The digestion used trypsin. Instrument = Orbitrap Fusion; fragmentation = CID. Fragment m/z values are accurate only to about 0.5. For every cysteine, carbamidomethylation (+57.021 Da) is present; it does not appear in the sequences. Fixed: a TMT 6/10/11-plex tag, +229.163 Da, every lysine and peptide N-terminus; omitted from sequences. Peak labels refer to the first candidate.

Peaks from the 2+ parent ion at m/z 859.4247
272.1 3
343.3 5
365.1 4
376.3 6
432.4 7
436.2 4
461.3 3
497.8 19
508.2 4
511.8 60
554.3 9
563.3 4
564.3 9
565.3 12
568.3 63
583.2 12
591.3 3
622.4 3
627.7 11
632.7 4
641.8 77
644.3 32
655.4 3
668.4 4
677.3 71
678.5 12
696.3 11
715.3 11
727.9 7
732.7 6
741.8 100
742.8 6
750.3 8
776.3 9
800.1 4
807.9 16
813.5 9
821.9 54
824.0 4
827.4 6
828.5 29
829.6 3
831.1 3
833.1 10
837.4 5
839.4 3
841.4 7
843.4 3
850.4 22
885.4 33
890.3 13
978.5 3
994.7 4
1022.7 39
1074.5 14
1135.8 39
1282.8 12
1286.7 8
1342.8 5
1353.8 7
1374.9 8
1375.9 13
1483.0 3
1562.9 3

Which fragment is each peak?
365.1 y3 | 436.2 y4 | 583.2 y5 | 696.3 y6 | 833.1 y7 | 890.3 y8 | 1074.5 y10 | 1286.7 y12 | 644.3 b4 | 715.3 b5 | 828.5 b6 | 885.4 b7 | 1022.7 b8 | 511.8 b8 2+ | 568.3 b9 2+ | 1282.8 b10 | 641.8 b10 2+ | 1353.8 b11 | 677.3 b11 2+ | 741.8 b12 2+ | 821.9 b13 2+ | 850.4 parent-H2O 2+ | 829.6 b6 isotope

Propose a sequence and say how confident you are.
- TTPDALGHLFAECG: high

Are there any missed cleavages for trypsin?
The peptide contains none.

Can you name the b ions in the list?
b4, b5, b6, b7, b8, b9, b10, b11, b12 and b13.

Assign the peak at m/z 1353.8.
Identity of m/z 1353.8: b11 - the first 11 residues (TTPDALGHLFA), charge 1+.